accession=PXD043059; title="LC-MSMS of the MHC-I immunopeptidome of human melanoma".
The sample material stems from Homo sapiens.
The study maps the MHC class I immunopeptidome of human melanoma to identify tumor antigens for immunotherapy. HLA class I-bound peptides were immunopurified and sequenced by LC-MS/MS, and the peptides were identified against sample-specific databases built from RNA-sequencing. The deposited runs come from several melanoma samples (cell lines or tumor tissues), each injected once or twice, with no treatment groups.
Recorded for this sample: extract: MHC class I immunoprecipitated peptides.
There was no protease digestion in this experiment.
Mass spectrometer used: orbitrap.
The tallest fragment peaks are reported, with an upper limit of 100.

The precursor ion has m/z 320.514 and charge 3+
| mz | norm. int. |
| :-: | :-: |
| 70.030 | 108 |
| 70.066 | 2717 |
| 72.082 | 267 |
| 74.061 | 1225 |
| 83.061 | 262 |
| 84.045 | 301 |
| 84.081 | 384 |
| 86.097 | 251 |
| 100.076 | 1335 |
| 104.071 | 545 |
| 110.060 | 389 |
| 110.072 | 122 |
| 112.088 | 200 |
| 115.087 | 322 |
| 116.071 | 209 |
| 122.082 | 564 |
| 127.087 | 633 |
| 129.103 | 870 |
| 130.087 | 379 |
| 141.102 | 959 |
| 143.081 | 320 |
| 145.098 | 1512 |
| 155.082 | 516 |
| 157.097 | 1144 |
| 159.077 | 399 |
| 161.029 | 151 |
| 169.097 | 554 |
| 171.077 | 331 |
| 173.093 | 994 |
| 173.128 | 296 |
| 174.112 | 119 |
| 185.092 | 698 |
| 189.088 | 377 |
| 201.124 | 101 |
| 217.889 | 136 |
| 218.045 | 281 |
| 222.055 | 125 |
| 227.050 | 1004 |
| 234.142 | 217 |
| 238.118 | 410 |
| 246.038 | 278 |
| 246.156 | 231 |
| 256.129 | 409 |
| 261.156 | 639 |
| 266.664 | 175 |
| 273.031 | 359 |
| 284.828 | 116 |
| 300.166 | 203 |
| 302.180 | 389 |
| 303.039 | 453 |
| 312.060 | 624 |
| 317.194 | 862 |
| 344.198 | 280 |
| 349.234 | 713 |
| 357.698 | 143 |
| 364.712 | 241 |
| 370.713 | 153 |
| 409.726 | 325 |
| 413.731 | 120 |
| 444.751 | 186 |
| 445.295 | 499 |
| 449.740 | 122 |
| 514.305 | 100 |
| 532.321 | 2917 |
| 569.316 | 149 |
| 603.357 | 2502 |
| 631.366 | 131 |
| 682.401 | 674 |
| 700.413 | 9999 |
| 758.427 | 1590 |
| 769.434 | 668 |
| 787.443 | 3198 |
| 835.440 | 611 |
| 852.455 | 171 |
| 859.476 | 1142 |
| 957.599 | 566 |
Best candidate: ATSPASKAAR
Reliability: 99%
Modifications: none | Calculated monoisotopic mass: 958.5196 Da | Share of listed intensity explained: 68% | Bond coverage: 8 of 9 | Protein's organism: Homo sapiens | Observed mass: 958.520 Da | Order taken from the database: A9-R10
Fragment ions:
ion	m/z
y7	700.413
y8	787.443
y5	532.321
immonium P	70.066
y6	603.357
a2	145.098
immonium T	74.061
internal SP-CO	157.097
b2	173.093
internal PA-CO	141.102
y3	317.194
internal SP	185.092
y7-H2O	682.401
y8-H2O	769.434
internal PA	169.097
b2-H2O	155.082
y4	445.295
internal SPA-H2O	238.118
internal SPA	256.129
internal AS	159.077
y6++	302.180
immonium K-NH3	84.081
internal TS	189.088
internal TS-H2O	171.077
internal AA-CO	115.087
internal AA	143.081
y2	246.156
y7+++	234.142
y3-NH3	300.166
immonium R-NH3	112.088
y9++	444.751
y5++	266.664
b8++	357.698
y5-H2O	514.305